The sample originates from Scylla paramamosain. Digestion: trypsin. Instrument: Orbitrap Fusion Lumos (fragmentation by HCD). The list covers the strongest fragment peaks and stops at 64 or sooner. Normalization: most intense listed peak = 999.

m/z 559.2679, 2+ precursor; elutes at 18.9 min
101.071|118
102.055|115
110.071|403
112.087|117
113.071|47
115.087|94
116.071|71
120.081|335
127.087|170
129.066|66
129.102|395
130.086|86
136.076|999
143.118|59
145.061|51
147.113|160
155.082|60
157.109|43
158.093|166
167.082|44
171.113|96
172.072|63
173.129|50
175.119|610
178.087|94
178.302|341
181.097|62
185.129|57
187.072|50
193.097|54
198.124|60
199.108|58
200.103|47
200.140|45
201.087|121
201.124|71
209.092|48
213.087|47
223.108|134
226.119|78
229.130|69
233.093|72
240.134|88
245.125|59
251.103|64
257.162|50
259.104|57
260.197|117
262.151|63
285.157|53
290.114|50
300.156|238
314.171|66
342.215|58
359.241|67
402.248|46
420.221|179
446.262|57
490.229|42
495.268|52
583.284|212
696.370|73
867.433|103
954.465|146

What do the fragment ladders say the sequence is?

Precursor (2+) at m/z 559.2679: neutral mass 1116.521 Da.

The y series is read from the C-terminus and starts from water plus a proton (19.018):
y1 175.119: +156.101 = R
y2 262.151: +87.032 = S
y4 420.221: +158.070 = a gap that could be A + S, or G + T
y5 583.284: +163.063 = Y
y6 696.370: +113.086 = L/I
y8 867.433: +171.063 = a gap that could be G + N
y9 954.465: +87.032 = S
Taking the last y ion from MH+ leaves 163.06 = Y

Reading, N- to C-terminus: YS(171.063 Da)LY(158.070 Da)SR (unresolved stretches are given as masses). L is written for L/I.

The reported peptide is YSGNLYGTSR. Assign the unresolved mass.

171.063 Da is GN, whose residues add up to 171.064.
158.070 Da is GT, whose residues add up to 158.069.
Whole peptide: calculated 1116.520 Da, measured 1116.521.

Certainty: near certain
Fragment matches: 112.09: immonium R-NH3; 136.08: immonium Y; 157.11: y1-H2O+; 158.09: y1-NH3+; 175.12: y1+; 223.11: a2+; 233.09: b2-H2O+; 245.13: y2-NH3+; 251.10: b2+; 259.10: int SGN; 262.15: y2+; 285.16: int GNL; 290.11: b3-H2O+; 420.22: y4+; 583.28: y5+; 696.37: y6+; 867.43: y8+; 954.47: y9+